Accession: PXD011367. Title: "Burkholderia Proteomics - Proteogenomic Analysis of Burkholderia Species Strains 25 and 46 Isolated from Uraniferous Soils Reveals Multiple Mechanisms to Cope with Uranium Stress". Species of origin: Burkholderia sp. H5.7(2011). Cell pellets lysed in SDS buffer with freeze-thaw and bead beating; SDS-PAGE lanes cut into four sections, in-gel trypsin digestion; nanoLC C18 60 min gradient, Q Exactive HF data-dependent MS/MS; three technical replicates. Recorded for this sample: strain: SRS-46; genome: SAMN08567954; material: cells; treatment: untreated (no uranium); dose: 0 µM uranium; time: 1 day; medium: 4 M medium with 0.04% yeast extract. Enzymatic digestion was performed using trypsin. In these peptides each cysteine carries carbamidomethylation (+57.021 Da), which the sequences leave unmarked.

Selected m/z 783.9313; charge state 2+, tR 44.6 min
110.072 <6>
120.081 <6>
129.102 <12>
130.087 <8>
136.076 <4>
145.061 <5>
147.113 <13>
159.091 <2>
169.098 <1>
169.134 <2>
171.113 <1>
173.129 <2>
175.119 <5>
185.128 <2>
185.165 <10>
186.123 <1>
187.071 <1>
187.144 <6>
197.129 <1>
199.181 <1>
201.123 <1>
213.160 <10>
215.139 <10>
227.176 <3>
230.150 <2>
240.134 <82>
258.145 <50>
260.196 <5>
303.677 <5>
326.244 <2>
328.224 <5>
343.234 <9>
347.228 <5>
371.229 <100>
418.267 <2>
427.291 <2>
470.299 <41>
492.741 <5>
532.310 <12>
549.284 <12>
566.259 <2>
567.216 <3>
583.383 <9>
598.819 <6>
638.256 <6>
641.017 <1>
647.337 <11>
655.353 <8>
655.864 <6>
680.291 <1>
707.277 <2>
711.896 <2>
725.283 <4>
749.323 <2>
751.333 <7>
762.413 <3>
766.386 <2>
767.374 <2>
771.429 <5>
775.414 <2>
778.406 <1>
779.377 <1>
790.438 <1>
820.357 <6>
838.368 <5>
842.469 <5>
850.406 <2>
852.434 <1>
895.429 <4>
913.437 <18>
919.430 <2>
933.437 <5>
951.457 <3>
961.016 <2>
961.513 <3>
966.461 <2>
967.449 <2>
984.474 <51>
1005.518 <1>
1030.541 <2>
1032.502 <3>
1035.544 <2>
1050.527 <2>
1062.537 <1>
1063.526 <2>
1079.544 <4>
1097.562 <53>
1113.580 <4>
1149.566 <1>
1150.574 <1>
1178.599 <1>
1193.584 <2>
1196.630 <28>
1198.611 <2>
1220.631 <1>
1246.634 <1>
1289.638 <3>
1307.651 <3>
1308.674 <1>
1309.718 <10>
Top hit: (carb)-TILVIAEHDNASIK [about even, 45%]; (carb)-TILVIAEHDNASLK [about even, 45%]
Mass alone cannot separate the I and L versions.
Measured neutral mass: 1565.848 Da
Marked peaks (first sequence): 147.113 -> y1, 260.196 -> y2, 347.228 -> y3, 418.267 -> y4, 532.310 -> y5, 647.337 -> y6, 913.437 -> y8, 984.474 -> y9, 492.741 -> y9²⁺, 1097.562 -> y10, 549.284 -> y10²⁺, 1196.630 -> y11, 598.819 -> y11²⁺, 1309.718 -> y12, 655.353 -> y12²⁺, 711.896 -> y13²⁺, 145.061 -> b1, 258.145 -> b2, 371.229 -> b3, 470.299 -> b4, 583.383 -> b5, 1035.544 -> b9, 1220.631 -> b11, 1307.651 -> b12, 129.102 -> y1-H2O, 130.087 -> y1-NH3, 766.386 -> y7-H2O, 767.374 -> y7-NH3, 895.429 -> y8-H2O, 966.461 -> y9-H2O, 967.449 -> y9-NH3, 1079.544 -> y10-H2O, 240.134 -> b2-H2O, 1289.638 -> b12-H2O, 230.150 -> a2, 343.234 -> a3, 775.414 -> precursor-NH3²⁺, 173.129 -> internal SI-CO, 185.128 -> internal IA, 185.165 -> internal LV-CO, 199.181 -> internal IL-CO, 201.123 -> internal SI, 213.160 -> internal LV, 227.176 -> internal IL, 326.244 -> internal ILV, 110.072 -> H immonium